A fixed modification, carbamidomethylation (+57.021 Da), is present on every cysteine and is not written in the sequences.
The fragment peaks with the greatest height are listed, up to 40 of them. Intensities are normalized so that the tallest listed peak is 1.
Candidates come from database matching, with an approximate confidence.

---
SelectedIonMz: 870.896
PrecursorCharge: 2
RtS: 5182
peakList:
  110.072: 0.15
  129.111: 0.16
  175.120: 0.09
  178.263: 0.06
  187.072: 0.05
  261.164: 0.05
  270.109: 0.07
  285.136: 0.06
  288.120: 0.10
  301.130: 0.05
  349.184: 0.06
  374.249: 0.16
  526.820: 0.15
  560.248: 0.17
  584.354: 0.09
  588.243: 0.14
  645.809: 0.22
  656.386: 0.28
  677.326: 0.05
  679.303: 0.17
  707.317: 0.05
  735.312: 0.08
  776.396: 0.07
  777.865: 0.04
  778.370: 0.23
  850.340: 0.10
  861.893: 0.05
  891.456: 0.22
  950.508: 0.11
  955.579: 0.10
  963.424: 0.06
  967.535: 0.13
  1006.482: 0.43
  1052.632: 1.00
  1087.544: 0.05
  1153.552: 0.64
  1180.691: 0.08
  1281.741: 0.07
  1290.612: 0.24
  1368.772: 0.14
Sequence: GETYHFDIVSNESSR
Confidence in the match: secure
Mods: none
Chemical formula: C74H109N21O28
Intensity explained: 56%
Bond coverage: 10 of 14
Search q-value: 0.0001
Source protein: 6,7-dimethyl-8-ribityllumazine synthase (ribH1, Q2KA08)
Location: 80-94
Taxon: Rhizobium etli
Measured neutral mass: 1739.777 Da
Fragment matches: 110.07 imm. H, 175.12 y1, 187.07 b2, 270.11 b3-H2O, 285.14 internal-HF, 288.12 b3, 301.13 internal-YH, 349.18 y3, 560.25 a5, 588.24 b5, 645.81 y11^2, 679.30 y6, 707.32 a6, 735.31 b6, 777.87 y13^2, 778.37 y7, 850.34 b7, 861.89 precursor-H2O^2, 891.46 y8, 963.42 b8, 1006.48 y9, 1153.55 y10, 1290.61 y11

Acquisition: Species: Rhizobium etli CFN 42. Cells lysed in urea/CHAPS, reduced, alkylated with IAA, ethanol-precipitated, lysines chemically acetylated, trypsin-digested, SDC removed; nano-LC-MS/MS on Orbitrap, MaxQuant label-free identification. The sample: strain: CFN42; material: free-living cells; setting: free-living culture; time: 6 h growth; medium: minimal medium with ammonium chloride and succinate. Peptides were generated by digestion with trypsin. Fragmentation: HCD; instrument: LTQ.